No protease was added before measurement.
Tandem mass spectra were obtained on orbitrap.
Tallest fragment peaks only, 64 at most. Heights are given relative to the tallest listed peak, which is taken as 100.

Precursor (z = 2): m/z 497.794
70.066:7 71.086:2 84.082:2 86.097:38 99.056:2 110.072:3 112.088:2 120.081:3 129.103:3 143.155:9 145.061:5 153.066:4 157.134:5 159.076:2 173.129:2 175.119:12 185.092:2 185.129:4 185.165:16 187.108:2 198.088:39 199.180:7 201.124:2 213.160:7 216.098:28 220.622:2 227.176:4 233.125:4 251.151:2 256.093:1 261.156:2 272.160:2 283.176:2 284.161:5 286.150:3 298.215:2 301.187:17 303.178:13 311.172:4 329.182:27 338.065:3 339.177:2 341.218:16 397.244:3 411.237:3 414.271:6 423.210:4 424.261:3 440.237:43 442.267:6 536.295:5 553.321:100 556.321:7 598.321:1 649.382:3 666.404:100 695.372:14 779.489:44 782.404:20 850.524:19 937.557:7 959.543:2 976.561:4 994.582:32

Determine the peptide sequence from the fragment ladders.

Neutral precursor mass: 993.573 Da, from m/z 497.794 at charge 2+.

y series read C-terminus first; origin at water plus a proton (19.018):
y1 175.119: +156.101 = R
y2 303.178: +128.059 = Q
y3 440.237: +137.059 = H
y4 553.321: +113.084 = L/I
y5 666.404: +113.083 = L/I
y6 779.489: +113.085 = L/I
y7 850.524: +71.035 = A
y8 937.557: +87.033 = S
MH+ exceeds the last y ion by 57.02, corresponding to G

b-ion series, N-terminus onward, starting at 1.007 (a proton):
b2 145.061: +144.054 = tentatively G + S, order unknown
b3 216.098: +71.037 = A
b4 329.182: +113.084 = L/I
b5 442.267: +113.085 = L/I

The peptide that matches is GSALILHQR, with a calculated mass of 993.572 Da. Note that the steps do not separate L from I.

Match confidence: almost certain, 99%
Matched peaks: [(175.12, "y1"), (303.18, "y2"), (440.24, "y3"), (553.32, "y4"), (666.40, "y5"), (779.49, "y6"), (850.52, "y7"), (937.56, "y8"), (145.06, "b2"), (216.10, "b3"), (329.18, "b4"), (442.27, "b5"), (286.15, "y2-NH3"), (423.21, "y3-NH3"), (536.30, "y4-NH3"), (649.38, "y5-NH3"), (198.09, "b3-H2O"), (311.17, "b4-H2O"), (424.26, "b5-H2O"), (301.19, "a4"), (414.27, "a5"), (994.58, "parent"), (157.13, "int. AL-CO"), (159.08, "int. SA"), (185.13, "int. AL"), (199.18, "int. LI-CO"), (227.18, "int. LI"), (251.15, "int. LH"), (272.16, "int. SAL"), (298.22, "int. ALI"), (86.10, "imm(L/I)"), (110.07, "imm(H)"), (112.09, "imm(R-NH3)")]
Apparently also in the isolation window: LVSPEQPPK [z=2] - b2 213.16, y3 341.22, b4 397.24, y5 598.32, y6 695.37, y7 782.40